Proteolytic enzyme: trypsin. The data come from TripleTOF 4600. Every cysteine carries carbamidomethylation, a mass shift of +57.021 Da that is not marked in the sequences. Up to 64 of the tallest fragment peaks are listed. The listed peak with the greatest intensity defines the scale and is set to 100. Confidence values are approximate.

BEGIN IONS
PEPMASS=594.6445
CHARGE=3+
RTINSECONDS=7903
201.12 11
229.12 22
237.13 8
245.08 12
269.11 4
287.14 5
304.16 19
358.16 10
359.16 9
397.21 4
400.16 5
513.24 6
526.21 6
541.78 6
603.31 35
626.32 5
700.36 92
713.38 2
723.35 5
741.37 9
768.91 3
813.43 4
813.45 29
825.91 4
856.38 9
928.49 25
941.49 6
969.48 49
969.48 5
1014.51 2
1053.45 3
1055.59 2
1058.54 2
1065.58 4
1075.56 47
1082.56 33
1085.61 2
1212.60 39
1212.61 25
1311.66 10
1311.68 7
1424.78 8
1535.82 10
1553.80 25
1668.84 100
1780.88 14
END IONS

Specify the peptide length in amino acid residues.
It has 15 residues.

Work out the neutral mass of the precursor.
Subtract 1.00728 from the m/z and multiply the result by 3: 1780.912 Da.

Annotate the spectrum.
304.16: y2 +ER, 603.31: y5 +GLE, 700.36: y6 +P, 813.45: y7 +L, 928.49: y8 +D, 1075.56: y9 +F, 1212.60: y10 +H, 1311.66: y11 +V, 1424.78: y12 +I, 1553.80: y13 +E, 1668.84: y14 +D, 229.12: b2 +ID, 358.16: b3 +E, 969.48: b8, 1082.56: b9 +L, 541.78: b9^2, 287.14: y2-NH3, 1058.54: y9-NH3, 1535.82: y13-H2O, 825.91: y14-H2O^2, 201.12: a2, 245.08: int. DE, 397.21: int. PGLE

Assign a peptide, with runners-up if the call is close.
IDEIVHFDLPGLEER (99%)

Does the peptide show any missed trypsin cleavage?
No missed cleavages.

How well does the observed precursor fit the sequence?
The calculated m/z equals 594.6405; accordingly, the error equals +6.8 ppm.

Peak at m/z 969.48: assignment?
The peak at m/z 969.48 is the ion b8, which here means the first 8 residues (IDEIVHFD), charge 1+.

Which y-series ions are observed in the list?
y2, y5, y6, y7, y8, y9, y10, y11, y12, y13 and y14.